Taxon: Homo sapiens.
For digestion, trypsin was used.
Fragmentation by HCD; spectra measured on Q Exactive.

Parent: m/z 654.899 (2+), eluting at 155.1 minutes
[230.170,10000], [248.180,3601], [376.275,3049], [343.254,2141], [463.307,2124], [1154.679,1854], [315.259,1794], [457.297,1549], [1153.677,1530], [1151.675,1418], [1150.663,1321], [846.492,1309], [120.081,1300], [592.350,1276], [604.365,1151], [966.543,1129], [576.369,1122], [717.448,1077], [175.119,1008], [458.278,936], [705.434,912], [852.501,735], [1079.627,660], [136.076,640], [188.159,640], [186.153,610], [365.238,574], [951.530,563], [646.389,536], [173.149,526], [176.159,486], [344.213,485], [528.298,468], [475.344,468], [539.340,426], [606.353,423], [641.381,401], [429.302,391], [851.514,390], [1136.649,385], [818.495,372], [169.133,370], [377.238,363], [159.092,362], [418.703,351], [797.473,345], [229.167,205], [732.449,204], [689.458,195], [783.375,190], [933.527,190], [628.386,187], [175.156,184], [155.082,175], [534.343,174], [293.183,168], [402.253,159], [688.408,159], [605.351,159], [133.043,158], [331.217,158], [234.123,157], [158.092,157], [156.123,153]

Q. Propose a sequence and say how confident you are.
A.
1. [+229.1629]-LNFLESK[+229.1629] (0.99)

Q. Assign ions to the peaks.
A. 120.081 F immonium | 230.170 intact tag | 315.259 a1 | 343.254 b1 | 344.213 y4-H2O 2+ | 376.275 y1 | 429.302 a2 | 457.297 b2 | 463.307 y2 | 576.369 a3 | 592.350 y3 | 604.365 b3 | 646.389 precursor-NH3 2+ | 688.408 y4-NH3 | 689.458 a4 | 705.434 y4 | 717.448 b4 | 818.495 a5 | 846.492 b5 | 852.501 y5 | 933.527 b6 | 966.543 y6

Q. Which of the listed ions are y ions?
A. y1, y2, y3, y4, y5 and y6.

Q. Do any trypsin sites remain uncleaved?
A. Count: 0.